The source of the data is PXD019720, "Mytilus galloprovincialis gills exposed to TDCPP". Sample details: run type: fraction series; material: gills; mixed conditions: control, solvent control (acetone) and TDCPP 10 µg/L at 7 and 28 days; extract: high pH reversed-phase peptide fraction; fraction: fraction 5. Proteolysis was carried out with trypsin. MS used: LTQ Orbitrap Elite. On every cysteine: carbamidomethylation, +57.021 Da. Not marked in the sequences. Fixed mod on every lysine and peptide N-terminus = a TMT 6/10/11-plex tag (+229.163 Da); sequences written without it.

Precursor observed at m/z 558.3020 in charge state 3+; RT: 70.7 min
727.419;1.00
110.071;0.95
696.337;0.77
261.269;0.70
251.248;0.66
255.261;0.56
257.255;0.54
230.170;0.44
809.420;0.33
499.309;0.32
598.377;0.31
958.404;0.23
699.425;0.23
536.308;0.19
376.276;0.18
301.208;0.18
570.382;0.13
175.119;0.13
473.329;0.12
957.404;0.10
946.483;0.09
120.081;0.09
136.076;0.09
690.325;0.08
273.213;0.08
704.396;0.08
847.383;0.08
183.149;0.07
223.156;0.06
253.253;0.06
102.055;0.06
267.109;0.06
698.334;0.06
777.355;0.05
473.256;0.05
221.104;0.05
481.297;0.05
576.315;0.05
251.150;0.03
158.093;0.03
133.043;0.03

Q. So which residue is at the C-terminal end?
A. Lysine, i.e. K.

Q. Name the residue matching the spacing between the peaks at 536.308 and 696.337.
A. Here the gap is 160.029, a match for cysteine (C) with carbamidomethylation with its residue mass of 160.031.

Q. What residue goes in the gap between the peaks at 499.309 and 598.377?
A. The separation is 99.068, consistent with valine (V) at residue mass 99.068.

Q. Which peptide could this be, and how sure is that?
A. APTVEHICCK
Assignment confidence: 0.99
Also possible: -

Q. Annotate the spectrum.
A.
| m/z | ion |
|---|---|
| 102.06 | imm(E) |
| 110.07 | imm(H) |
| 133.04 | imm(C(cam)) |
| 223.16 | internal-HI-CO |
| 230.17 | tag ion |
| 251.15 | internal-HI |
| 267.11 | internal-EH |
| 273.21 | a1 |
| 301.21 | b1 |
| 376.28 | y1 |
| 481.30 | b3-H2O |
| 499.31 | b3 |
| 536.31 | y2 |
| 570.38 | a4 |
| 598.38 | b4 |
| 696.34 | y3 |
| 699.43 | a5 |
| 727.42 | b5 |
| 809.42 | y4 |
| 946.48 | y5 |

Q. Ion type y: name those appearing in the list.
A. y1, y2, y3, y4 and y5.

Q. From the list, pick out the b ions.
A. b1, b3, b4 and b5.